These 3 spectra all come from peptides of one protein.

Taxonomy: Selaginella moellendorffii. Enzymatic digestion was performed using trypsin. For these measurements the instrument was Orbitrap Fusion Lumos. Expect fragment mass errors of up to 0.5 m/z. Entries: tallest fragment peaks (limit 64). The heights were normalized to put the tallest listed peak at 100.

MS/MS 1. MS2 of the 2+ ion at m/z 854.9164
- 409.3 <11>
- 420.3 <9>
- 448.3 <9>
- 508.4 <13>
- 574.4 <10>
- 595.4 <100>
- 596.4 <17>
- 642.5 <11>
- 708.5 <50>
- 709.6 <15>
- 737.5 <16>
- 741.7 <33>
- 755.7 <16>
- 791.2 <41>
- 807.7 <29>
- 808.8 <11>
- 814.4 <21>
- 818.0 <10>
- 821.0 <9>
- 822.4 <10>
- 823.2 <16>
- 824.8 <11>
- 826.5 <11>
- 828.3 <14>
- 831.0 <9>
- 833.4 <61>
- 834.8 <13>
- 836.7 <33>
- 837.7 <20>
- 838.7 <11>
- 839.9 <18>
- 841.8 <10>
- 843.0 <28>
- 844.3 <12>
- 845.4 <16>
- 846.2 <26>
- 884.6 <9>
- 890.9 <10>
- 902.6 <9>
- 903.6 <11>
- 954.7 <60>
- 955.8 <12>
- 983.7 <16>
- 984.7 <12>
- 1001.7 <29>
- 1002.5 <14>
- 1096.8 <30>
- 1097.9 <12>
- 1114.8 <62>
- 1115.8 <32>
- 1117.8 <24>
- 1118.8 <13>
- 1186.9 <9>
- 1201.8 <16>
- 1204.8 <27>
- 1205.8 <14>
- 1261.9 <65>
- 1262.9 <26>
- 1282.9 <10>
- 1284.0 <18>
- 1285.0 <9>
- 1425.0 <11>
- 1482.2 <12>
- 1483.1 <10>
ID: GAVGYGSYFVLSVM(+15.99)DK
ID confidence: secure, 99%
Identified fragments:
409.3  y3
508.4  y4
595.4  y5
596.4  y5+i
708.5  y6
709.6  y6+i
737.5  b8-H2O
741.7  y13²⁺
755.7  b8
791.2  y14²⁺
807.7  y7
808.8  y7+i
846.2  parent-H2O²⁺
884.6  b9-H2O
902.6  b9
954.7  y8
955.8  y8+i
983.7  b10-H2O
984.7  b10-H2O+i
1001.7  b10
1002.5  b10+i
1096.8  b11-H2O
1097.9  b11-H2O+i
1114.8  b11
1115.8  b11+i
1117.8  y9
1118.8  y9+i
1201.8  b12
1204.8  y10
1205.8  y10+i
1261.9  y11
1262.9  y11+i
1282.9  b13-H2O
1425.0  y12

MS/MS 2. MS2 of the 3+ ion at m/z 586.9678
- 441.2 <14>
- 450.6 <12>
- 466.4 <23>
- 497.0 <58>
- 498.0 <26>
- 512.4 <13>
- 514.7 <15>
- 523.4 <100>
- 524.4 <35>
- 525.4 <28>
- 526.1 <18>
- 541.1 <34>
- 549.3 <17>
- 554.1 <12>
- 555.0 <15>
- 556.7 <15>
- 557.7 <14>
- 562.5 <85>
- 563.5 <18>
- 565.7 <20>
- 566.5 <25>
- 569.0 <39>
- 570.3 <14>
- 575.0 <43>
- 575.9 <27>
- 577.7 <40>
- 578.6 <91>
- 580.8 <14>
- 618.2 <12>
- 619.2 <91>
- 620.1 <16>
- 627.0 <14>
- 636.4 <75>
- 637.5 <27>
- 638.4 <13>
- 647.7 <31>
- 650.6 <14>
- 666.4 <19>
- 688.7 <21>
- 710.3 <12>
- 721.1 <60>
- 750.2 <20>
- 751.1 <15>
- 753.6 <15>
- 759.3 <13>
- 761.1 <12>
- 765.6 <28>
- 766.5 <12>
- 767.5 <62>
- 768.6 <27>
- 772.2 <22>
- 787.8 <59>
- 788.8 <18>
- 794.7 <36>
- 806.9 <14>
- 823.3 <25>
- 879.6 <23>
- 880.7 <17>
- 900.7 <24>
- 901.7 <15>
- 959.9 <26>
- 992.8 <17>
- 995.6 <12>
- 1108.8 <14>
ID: KNPYYVNLMLGGFDK
ID confidence: secure, 99%
Identified fragments:
441.2  y8²⁺
466.4  y4
497.0  b8²⁺
523.4  y5
524.4  y5+i
562.5  b9²⁺
619.2  b10²⁺
636.4  y6
637.5  y6+i
647.7  b11²⁺
666.4  b5
759.3  y13²⁺
765.6  b6
766.5  b6+i
767.5  y7
768.6  y7+i
879.6  b7

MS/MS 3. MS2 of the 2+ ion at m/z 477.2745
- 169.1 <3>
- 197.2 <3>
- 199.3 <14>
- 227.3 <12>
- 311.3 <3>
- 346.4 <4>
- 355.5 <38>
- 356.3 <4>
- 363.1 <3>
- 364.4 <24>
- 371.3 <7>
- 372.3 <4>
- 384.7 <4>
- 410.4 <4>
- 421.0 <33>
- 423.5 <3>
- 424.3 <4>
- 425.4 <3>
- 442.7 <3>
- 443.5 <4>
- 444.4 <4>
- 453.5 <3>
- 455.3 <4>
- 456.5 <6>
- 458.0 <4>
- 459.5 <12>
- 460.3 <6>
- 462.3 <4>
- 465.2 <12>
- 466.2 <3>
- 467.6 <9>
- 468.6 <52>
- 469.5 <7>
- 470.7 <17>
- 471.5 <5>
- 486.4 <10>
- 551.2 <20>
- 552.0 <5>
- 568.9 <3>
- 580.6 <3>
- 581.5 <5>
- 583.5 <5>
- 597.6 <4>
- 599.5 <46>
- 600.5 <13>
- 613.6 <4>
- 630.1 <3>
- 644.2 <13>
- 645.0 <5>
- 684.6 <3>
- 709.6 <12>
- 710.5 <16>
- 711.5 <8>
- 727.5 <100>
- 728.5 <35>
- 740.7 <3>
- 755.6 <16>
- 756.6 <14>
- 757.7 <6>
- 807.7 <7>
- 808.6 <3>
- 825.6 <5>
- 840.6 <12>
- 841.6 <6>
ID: ILQLDSHK
ID confidence: secure, 99%
Identified fragments:
199.3  a2
227.3  b2
355.5  b3
356.3  b3+i
364.4  y6²⁺
371.3  y3
421.0  y7²⁺
468.6  parent-H2O²⁺
486.4  y4
581.5  y5-H2O
583.5  b5
599.5  y5
600.5  y5+i
709.6  y6-H2O
710.5  y6-NH3
711.5  y6-NH3+i
727.5  y6
728.5  y6+i
807.7  b7
808.6  b7+i
840.6  y7
841.6  y7+i

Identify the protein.
Proteasome subunit beta (SELMODRAFT_165201, D8QT24).

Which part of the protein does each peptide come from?
ILQLDSHK (35-42), KNPYYVNLMLGGFDK (94-108), GAVGYGSYFVLSVMDK (129-144).

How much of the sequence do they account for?
Coverage by residue: 39 of 220 (18%).